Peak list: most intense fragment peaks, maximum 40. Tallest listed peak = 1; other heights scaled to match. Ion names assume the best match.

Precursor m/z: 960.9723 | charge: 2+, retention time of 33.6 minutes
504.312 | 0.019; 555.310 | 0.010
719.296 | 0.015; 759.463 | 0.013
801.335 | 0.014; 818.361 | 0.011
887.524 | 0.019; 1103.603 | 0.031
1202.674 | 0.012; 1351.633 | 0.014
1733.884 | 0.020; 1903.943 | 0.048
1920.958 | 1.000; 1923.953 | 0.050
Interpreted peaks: {"y4": 504.31, "b8": 719.30, "y7": 759.46, "b9-NH3": 801.34, "b9": 818.36, "y9": 887.52, "y11": 1103.60, "y12": 1202.67, "prec": 1920.96}
Top candidate: STGGNSSQVTDGAAAILLMK (tentative)
Observed mass: 1919.930 Da

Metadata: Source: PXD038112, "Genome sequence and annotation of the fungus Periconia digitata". The sample was prepared from Periconia digitata. Sample details: strain: Y3 (CNCM I-4278); material: mycelium. Digestion enzyme: trypsin. The mass spectrometer used for acquisition was timsTOF Pro.